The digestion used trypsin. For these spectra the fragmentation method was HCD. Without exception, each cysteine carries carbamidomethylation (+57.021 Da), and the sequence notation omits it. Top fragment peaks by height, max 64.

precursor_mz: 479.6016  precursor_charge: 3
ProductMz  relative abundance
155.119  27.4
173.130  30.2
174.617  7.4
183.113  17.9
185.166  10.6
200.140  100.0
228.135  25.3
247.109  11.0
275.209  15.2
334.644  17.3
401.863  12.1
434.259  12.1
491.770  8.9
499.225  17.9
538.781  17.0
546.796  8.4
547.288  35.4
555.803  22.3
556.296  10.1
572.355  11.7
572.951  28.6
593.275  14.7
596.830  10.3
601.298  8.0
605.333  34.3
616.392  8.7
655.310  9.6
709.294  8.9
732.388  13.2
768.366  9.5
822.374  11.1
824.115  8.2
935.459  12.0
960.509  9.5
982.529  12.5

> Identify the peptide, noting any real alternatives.
NIVQDNHDIIKK
ID confidence: 99%
Other possibilities: none in contention

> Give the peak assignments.
a2 200.14
y9-NH3^2 547.29
y10^2 605.33
b2 228.14
y9^2 555.80
y2 275.21
y8 982.53
y7^2 434.26
y10-NH3^2 596.83
y8^2 491.77
y5 616.39
y9-H2O^2 546.80

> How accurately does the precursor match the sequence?
We calculate m/z 479.6001, so the error is +3.2 ppm.